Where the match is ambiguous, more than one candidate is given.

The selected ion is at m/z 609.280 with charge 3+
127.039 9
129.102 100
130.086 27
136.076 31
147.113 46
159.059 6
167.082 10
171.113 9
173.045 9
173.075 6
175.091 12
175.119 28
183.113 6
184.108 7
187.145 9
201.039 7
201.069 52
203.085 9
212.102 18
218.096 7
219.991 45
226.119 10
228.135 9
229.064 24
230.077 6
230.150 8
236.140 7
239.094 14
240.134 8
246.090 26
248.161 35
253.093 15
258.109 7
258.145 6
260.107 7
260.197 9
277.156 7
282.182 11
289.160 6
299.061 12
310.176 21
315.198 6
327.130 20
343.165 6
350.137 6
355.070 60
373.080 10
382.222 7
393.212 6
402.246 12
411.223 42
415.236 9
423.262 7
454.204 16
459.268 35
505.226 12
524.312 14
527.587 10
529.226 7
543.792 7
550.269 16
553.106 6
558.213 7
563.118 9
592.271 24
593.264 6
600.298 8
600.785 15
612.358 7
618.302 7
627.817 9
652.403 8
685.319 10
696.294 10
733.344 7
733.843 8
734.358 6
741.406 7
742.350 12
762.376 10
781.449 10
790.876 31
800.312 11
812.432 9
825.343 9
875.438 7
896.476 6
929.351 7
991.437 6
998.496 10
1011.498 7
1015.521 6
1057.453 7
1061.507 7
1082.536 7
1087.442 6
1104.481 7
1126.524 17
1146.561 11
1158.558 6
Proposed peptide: MNPNDKDDDEKIYTK
Reliability: 99%
Runners-up: n/a
Modifications: none
Intensity explained: 38%
Cleavages seen: 12 of 14
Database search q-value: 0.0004
From protein: Vacuolar protein sorting-associated protein 9, putative (PF3D7_0815800, Q8IAZ5)
Position in protein: 1396-1410
Residues the ladder does not order: M1-N2, N4-D5
Interpreted peaks:
- y1, 147.113
- y2, 248.161
- y3, 411.223
- y4, 524.312
- y5, 652.403
- y6, 781.449
- y7, 896.476
- y8, 1011.498
- y9, 1126.524
- y10++, 627.817
- y12++, 742.350
- y13++, 790.876
- y13+++, 527.587
- b2, 246.090
- y1-H2O, 129.102
- y1-NH3, 130.086
- y2-H2O, 230.150
- y3-H2O, 393.212
- y6-H2O++, 382.222
- y12-H2O++, 733.344
- y12-NH3++, 733.843
- b2-NH3, 229.064
- a2, 218.096
- internal PND, 327.130
- immonium Y, 136.076

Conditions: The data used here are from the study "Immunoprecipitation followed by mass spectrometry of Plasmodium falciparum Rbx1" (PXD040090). The sample originates from Plasmodium falciparum 3D7. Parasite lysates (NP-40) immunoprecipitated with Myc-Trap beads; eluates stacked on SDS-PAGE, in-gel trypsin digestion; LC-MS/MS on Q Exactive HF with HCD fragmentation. Recorded for this sample: treatment: Myc-Trap immunoprecipitation; extract: anti-Myc immunoprecipitate eluate. Digestion enzyme: trypsin. MS2 spectra: HCD, acquired on Q Exactive HF.